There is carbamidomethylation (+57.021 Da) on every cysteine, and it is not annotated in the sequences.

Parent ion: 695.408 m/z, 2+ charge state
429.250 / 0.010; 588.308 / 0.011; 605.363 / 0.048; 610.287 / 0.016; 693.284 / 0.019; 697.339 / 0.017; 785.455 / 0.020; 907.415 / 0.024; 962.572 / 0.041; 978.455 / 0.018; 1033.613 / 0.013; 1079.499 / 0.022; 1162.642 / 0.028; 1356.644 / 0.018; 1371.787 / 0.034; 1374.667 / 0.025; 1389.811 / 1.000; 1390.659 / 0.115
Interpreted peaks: 1389.811 parent, 605.363 y_4, 962.572 y_7, 1162.642 y_9, 785.455 b_7, 1033.613 y_8
Sequence: KVEAPFIPK[hydroxyisobutyryl]FK (speculative, 20%); or KVEAPFIPKFK[hydroxyisobutyryl] (speculative, 20%)

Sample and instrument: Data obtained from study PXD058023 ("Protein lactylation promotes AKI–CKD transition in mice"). The biological material was derived from Mus musculus. Conditions of this sample: material: kidney. The digestion used trypsin. What were the spectra measured on? timsTOF Pro. Charge deconvolution was applied to those fragments whose charge was readable.